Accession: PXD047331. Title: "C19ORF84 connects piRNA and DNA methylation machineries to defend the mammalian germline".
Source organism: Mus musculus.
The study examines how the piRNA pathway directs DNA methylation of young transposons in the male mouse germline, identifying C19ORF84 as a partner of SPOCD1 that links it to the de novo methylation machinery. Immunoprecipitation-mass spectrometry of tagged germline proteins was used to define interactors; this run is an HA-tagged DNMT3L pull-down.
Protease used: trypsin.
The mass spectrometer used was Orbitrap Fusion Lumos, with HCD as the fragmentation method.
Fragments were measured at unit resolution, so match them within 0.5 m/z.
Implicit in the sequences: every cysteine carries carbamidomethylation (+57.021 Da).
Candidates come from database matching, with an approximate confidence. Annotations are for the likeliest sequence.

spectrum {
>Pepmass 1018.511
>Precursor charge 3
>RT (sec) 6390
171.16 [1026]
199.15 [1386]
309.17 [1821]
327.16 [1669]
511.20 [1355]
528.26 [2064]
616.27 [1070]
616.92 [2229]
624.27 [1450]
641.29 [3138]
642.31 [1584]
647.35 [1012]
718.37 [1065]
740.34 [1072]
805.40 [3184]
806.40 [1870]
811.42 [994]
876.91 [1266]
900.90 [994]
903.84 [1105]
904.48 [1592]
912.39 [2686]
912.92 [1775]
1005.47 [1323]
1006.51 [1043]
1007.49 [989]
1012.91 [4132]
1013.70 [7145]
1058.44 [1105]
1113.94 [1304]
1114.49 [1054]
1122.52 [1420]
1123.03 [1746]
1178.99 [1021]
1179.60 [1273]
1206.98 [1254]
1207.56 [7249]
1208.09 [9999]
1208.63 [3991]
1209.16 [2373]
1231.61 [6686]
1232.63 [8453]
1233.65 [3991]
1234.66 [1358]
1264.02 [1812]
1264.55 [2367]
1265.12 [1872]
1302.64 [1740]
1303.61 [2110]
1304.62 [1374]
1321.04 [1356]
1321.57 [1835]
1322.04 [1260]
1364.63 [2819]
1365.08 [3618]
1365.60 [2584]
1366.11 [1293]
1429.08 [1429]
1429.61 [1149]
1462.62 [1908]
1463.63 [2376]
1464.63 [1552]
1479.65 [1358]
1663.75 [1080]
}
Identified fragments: y23++ (1207.56) | y12 (1231.61) | y8 (805.40) | b6 (641.29) | y26++ (1364.63) | b17++ (912.39) | b5 (528.26) | y14 (1462.62) | y8 isotope (806.40) | b3-H2O (309.17) | y24++ (1264.02) | y13 (1302.64) | b3 (327.16) | y9 (904.48) | b6 isotope (642.31) | b6-NH3 (624.27) | b11-NH3 or y21++ (1122.52) | b2 (199.15) | y25++ (1321.04) | b5-NH3 (511.20) | y10 (1005.47) | b16++ (876.91) | y20++ (1058.44) | b14++ (740.34) | y12++ (616.27) | y7 (718.37) | y10 isotope (1006.51) | a2 (171.16) | y22++ (1178.99) | y6 (647.35) | b8 (811.42) | y17++ (900.90)
Top hit: PTQSNIGIQTVDHSLCAPETVSAATQTVK
ID confidence: 99%
Monoisotopic mass: 3052.5135 Da | Cleavages seen: 18 of 28 | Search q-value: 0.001 | Neutral mass: 3052.511 Da | Residues whose order the peaks leave open: P1-T2, T10-D12, H13-S14, P18-E19, A24-K29